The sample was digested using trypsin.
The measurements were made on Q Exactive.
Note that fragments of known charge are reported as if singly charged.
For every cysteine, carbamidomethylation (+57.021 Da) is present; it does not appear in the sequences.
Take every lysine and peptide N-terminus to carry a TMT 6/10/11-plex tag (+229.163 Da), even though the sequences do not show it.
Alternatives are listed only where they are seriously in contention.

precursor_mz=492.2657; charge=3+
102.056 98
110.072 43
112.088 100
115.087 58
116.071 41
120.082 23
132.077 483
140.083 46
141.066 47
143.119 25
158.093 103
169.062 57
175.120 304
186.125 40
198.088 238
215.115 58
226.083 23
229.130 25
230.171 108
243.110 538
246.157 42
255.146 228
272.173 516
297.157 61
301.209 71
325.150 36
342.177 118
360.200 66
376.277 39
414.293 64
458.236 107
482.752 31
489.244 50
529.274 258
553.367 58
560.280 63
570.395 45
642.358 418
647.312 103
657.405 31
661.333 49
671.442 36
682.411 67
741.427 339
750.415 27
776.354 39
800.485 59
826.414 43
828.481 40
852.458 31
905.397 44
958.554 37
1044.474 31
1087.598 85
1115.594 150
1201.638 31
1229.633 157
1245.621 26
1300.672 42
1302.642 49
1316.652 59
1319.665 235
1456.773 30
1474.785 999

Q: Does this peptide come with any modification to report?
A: No.

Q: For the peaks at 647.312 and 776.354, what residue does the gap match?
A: Peak-to-peak difference 129.042; matches glutamate (E), residue mass 129.043.

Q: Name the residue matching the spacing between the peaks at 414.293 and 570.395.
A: Difference 156.102, in line with arginine (R) (residue mass 156.101).

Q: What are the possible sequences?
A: AIREESAENAR, 0.99

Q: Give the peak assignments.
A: 102.056 -> imm(E); 112.088 -> imm(R-17); 158.093 -> y_1-17; 175.120 -> y_1; 229.130 -> y_2-17; 230.171 -> tag ion; 246.157 -> y_2; 301.209 -> b_1; 360.200 -> y_3; 414.293 -> b_2; 489.244 -> y_4; 553.367 -> b_3-17; 560.280 -> y_5; 570.395 -> b_3; 647.312 -> y_6; 682.411 -> b_4-17; 776.354 -> y_7; 800.485 -> a_5; 828.481 -> b_5; 905.397 -> y_8; 1044.474 -> y_9-17; 1087.598 -> a_8; 1115.594 -> b_8; 1201.638 -> a_9; 1229.633 -> b_9; 1300.672 -> b_10; 1474.785 -> prec

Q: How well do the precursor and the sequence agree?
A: +1.0 ppm, based on a calculated m/z of 492.2652.

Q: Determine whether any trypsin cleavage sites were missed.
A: 1 in total, after R3.

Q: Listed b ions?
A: b1, b2, b3, b5, b8, b9 and b10.

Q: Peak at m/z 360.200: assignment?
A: The peak at m/z 360.200 comes from y_3, that is, the last 3 residues (NAR), charge 1+.